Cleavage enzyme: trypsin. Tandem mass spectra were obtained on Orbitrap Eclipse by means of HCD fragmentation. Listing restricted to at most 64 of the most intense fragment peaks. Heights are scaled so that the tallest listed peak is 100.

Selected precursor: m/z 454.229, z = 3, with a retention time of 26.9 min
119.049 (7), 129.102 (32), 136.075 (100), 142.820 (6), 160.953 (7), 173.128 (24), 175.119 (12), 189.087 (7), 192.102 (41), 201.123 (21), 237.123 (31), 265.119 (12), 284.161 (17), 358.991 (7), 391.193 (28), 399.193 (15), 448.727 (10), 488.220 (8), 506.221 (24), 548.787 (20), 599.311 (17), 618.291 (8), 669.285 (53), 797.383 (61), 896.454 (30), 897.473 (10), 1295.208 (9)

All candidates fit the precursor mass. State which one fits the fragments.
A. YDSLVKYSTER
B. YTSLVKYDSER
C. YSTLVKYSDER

YTSLVKYDSER, listed as B. Series b and y, matched ions: 2 for A, 11 for B and 8 for C.

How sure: 99%
Marked peaks:
m/z 136.075: Y immonium
m/z 173.128: int. SL-CO
m/z 175.119: y1
m/z 189.087: int. TS
m/z 201.123: int. SL
m/z 237.123: a2
m/z 265.119: b2
m/z 391.193: y3
m/z 399.193: y6^2
m/z 448.727: y7^2
m/z 506.221: y4
m/z 548.787: y9^2
m/z 599.311: y10^2
m/z 669.285: y5
m/z 797.383: y6
m/z 896.454: y7